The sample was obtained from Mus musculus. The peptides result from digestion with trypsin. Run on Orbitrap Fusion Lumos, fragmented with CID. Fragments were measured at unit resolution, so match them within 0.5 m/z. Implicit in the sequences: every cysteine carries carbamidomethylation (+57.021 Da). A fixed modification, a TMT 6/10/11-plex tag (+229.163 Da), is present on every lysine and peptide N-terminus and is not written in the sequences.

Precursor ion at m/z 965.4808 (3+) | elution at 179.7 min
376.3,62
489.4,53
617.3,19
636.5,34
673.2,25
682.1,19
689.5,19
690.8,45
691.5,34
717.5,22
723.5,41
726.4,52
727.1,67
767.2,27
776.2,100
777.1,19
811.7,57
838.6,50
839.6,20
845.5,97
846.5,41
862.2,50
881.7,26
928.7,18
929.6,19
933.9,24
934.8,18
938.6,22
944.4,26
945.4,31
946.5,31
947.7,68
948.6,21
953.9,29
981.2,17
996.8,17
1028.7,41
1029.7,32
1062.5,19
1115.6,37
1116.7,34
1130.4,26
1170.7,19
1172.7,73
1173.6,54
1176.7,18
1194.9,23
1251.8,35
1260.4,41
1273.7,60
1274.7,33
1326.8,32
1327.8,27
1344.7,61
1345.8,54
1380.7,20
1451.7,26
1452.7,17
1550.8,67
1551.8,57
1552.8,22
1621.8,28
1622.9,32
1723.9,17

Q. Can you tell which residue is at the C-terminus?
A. The residue is lysine (K).

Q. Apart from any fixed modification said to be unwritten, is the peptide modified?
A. Yes. What should be reported: oxidation on M11 and oxidation to kynurenine on W18.

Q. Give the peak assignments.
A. 776.2 [b13++] | 845.5 [b6] | 1172.7 [y8] | 1550.8 [b13] | 376.3 [y1] | 1344.7 [y10] | 1273.7 [y9] | 1551.8 [b13 iso1] | 811.7 [b14++] | 1173.6 [y8 iso1] | 1345.8 [y10 iso1] | 489.4 [y2] | 726.4 [b12++] | 862.2 [b15++] | 838.6 [y5] | 690.8 [b11++] | 846.5 [b6 iso1] | 1260.4 [b22++] | 1028.7 [y6] | 723.5 [y4] | 1115.6 [y7] | 636.5 [y3] | 1274.7 [y9 iso1] | 1622.9 [b14 iso1] | 1029.7 [y6 iso1] | 946.5 [b7] | 1621.8 [b14] | 1451.7 [b12] | 881.7 [b16-H2O++] | 1130.4 [b20++] | 673.2 [y10++] | 933.9 [b17++] | 1194.9 [b21-H2O++] | 717.5 [b12-H2O++] | 1380.7 [b11] | 839.6 [y5 iso1] | 682.1 [b11-H2O++] | 689.5 [b4] | 617.3 [b10++] | 1176.7 [b9] | 1452.7 [b12 iso1]

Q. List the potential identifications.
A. VSCLGVTDDGM(+15.99)AVATGSW(+3.99)DSFLK, probability 0.90